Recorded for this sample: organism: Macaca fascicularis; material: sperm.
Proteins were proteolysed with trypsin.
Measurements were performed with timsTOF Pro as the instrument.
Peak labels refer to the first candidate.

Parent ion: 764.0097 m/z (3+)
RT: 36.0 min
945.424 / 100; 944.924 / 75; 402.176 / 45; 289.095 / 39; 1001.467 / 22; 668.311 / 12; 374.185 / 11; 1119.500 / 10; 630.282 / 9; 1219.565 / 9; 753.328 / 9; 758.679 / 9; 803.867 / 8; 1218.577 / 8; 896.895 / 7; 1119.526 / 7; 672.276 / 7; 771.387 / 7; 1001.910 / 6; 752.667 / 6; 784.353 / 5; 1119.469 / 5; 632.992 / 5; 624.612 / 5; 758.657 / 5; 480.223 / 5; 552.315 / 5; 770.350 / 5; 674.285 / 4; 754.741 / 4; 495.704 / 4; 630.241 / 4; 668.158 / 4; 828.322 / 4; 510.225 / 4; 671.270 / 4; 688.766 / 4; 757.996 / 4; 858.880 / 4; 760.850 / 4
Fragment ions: y10 = 1119.526 | y11 +V = 1218.577 | y17++ = 944.924 | y17+++ = 630.282 | y18++ +L = 1001.467 | b2 +C[Carbamidomethyl]Q = 289.095 | b3 +L = 402.176 | b18++ = 1001.910 | y15-H2O++ = 858.880 | a3 = 374.185 | p-H2O+++ = 757.996 | internal PGESHY = 671.270 | y17++ isotope = 945.424
Matches:
1. C[Carbamidomethyl]QLPGESHYVSFDGSNHSIR, probability 0.85
2. other, probability 0.15
Formula: C97H144N30O33S
Precursor mass error: -7.0 ppm
Matched intensity: 68%
Neutral mass: 2289.007 Da
Residues the ladder does not order: C1-Q2, P4-Y9, S11-S18, I19-R20